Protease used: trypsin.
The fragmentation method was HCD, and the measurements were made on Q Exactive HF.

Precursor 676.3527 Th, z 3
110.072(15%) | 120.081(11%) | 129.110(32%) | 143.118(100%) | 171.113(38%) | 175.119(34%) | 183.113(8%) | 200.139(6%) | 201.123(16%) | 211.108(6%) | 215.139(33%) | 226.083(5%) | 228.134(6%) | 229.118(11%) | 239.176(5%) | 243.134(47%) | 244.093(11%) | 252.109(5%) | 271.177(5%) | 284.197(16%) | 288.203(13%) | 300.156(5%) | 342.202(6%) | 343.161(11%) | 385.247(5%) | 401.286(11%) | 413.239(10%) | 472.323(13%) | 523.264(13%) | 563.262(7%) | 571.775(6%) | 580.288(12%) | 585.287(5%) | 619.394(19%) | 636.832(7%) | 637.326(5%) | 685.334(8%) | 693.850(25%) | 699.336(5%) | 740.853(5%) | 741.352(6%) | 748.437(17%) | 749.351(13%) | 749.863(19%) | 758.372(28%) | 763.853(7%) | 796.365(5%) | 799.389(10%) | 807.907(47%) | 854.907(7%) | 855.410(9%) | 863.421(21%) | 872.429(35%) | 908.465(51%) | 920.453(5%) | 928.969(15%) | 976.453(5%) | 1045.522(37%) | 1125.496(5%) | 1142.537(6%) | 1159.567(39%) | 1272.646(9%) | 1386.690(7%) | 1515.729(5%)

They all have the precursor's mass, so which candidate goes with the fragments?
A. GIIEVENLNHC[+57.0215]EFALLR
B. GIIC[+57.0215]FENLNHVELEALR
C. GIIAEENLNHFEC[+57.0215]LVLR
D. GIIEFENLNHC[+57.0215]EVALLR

A. Matched ions (b and y): 23 for A, 6 for B, 6 for C and 10 for D.

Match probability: 0.99
Fragment matches:
  175.119 y1
  288.203 y2
  401.286 y3
  472.323 y4
  619.394 y5
  748.437 y6
  908.465 y7
  1045.522 y8
  523.264 y8++
  1159.567 y9
  580.288 y9++
  1272.646 y10
  636.832 y10++
  1386.690 y11
  693.850 y11++
  1515.729 y12
  758.372 y12++
  807.907 y13++
  872.429 y14++
  928.969 y15++
  171.113 b2
  284.197 b3
  413.239 b4
  271.177 y2-NH3
  1142.537 y9-NH3
  571.775 y9-NH3++
  685.334 y11-NH3++
  749.863 y12-NH3++
  799.389 y13-NH3++
  863.421 y14-H2O++
  920.453 y15-NH3++
  143.118 a2
  385.247 a4
  200.139 int(NL-CO)
  201.123 int(EV-CO)
  211.108 int(EV-H2O)
  215.139 int(IE-CO)
  226.083 int(EN-H2O)
  228.134 int(NL)
  229.118 int(EV)
  243.134 int(IE)
  244.093 int(EN)
  252.109 int(NH)
  342.202 int(IEV)
  343.161 int(VEN)
  110.072 Imm-H
  120.081 Imm-F